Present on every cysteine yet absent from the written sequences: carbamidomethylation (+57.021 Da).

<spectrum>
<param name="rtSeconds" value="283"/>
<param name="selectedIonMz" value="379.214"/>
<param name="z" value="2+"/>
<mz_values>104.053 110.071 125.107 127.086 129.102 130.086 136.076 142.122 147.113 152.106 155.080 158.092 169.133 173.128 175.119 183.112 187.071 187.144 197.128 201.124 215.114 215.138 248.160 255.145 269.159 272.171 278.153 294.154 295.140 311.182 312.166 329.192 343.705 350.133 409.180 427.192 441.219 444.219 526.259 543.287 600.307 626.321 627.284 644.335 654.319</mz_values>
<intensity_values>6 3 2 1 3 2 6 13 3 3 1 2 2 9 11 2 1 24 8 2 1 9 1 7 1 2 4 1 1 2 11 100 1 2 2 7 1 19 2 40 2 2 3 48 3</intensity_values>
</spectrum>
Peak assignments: 127.09 (internal GP-CO), 155.08 (internal GP), 158.09 (y1-NH3), 173.13 (internal TV-CO), 175.12 (y1), 183.11 (internal TV-H2O), 187.14 (a2), 197.13 (b2-H2O), 201.12 (internal TV), 215.14 (b2), 255.15 (y2-NH3), 272.17 (y2), 311.18 (y3-H2O), 312.17 (y3-NH3), 329.19 (y3), 427.19 (y4-NH3), 444.22 (y4), 526.26 (y5-NH3), 543.29 (y5), 626.32 (y6-H2O), 644.34 (y6)
Putative peptide: ITVDGPR, good; else LTVDGPR, speculative
Mass alone cannot separate the I and L versions.
Chemical formula: C32H56N10O11
Theoretical neutral mass: 756.4130 Da
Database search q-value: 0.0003
Observed mass: 756.413 Da

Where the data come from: Sample conditions: material: cells. Proteolysis: trypsin. Spectra were acquired on Orbitrap Fusion Lumos.